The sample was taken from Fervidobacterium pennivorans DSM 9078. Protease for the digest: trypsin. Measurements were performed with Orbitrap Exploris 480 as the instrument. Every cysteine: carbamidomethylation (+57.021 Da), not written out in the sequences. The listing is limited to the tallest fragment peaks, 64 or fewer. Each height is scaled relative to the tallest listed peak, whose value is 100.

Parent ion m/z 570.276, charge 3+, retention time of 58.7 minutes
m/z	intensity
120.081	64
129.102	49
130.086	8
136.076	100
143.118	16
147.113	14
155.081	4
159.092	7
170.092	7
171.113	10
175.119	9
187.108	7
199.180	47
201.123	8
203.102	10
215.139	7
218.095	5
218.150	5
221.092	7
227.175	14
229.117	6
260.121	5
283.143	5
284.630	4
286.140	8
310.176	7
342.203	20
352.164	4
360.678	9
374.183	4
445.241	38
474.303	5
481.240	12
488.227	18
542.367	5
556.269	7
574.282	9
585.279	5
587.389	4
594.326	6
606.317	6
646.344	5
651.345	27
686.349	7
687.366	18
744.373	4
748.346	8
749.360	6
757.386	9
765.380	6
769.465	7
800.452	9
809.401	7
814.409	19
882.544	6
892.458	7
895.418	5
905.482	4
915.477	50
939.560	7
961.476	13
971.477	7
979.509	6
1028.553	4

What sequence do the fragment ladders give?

The neutral mass calculated from the precursor m/z 570.276 and charge 3+ is 1707.806 Da.

Series: y; read from: C-terminus; start: water plus a proton (19.018):
y1 147.113: +128.095 = K
y2 310.176: +163.063 = Y
y4 481.240: +171.064 = a gap (could be G + N, in either order)
y5 594.326: +113.086 = L/I
y6 651.345: +57.019 = G
y7 814.409: +163.064 = Y
y8 961.476: +147.067 = F
From the final y ion to the whole peptide (MH+): 747.34 = residues not identified by this step

b series, N-terminal end first, starting from the mass of a proton (1.007):
b 374.183: +373.176 = residues not identified by this step
b 488.227: +114.044 = N
b 585.279: +97.052 = P
b 748.346: +163.067 = Y
b 895.418: +147.072 = F

These steps get as far as {373.176}NPYFYGL{171.064}YK, leaving the gaps open. L stands for leucine or isoleucine, which have the same mass.

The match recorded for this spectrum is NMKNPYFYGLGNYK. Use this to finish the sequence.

NMK weighs 373.178, for the gap of 373.176.
GN weighs 171.064, for the gap of 171.064.
Peptide mass: 1707.808 Da (calculated).

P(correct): 0.99
Labelled peaks: 120.081 -> imm. F, 129.102 -> y1-H2O, 130.086 -> y1-NH3, 136.076 -> imm. Y, 147.113 -> y1, 218.095 -> a2, 284.630 -> b5-NH3++, 310.176 -> y2, 374.183 -> b3, 481.240 -> y4, 488.227 -> b4, 585.279 -> b5, 594.326 -> y5, 651.345 -> y6, 748.346 -> b6, 814.409 -> y7, 895.418 -> b7, 961.476 -> y8